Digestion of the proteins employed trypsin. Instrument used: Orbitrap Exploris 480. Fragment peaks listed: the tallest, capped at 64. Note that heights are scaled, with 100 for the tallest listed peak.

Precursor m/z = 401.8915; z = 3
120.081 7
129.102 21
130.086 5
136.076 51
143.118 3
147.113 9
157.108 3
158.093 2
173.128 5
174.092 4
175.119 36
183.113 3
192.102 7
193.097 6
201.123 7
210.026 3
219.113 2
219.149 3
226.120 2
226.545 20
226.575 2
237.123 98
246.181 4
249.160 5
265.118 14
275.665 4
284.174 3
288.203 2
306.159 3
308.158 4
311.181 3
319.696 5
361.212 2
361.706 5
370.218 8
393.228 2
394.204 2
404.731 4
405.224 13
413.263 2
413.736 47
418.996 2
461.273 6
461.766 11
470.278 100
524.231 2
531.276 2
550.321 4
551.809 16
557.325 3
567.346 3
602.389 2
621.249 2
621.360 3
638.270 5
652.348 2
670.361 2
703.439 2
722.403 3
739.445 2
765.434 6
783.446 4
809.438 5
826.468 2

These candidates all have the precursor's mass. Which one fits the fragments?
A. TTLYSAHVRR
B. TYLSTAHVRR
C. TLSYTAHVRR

Answer: B, TYLSTAHVRR. How many b and y ions match? 5 for A, 10 for B and 7 for C.

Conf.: 99%
Annotated peaks: 470.278 -> y8++ | 237.123 -> a2 | 136.076 -> Imm-Y | 413.736 -> y7++ | 175.119 -> y1 | 551.809 -> y9++ | 265.118 -> b2 | 405.224 -> y7-NH3++ | 461.766 -> y8-NH3++ | 370.218 -> y6++ | 201.123 -> int LS | 461.273 -> y8-H2O++ | 361.706 -> y6-NH3++ | 809.438 -> y7-NH3 | 173.128 -> int LS-CO | 319.696 -> y5++ | 550.321 -> y4-NH3 | 275.665 -> y4-NH3++ | 404.731 -> y7-H2O++ | 284.174 -> y4++ | 621.360 -> y5-NH3 | 157.108 -> y1-H2O | 311.181 -> y5-NH3++ | 183.113 -> int LS-H2O | 567.346 -> y4 | 722.403 -> y6-NH3 | 413.263 -> y3-NH3 | 361.212 -> y6-H2O++ | 826.468 -> y7 | 158.093 -> y1-NH3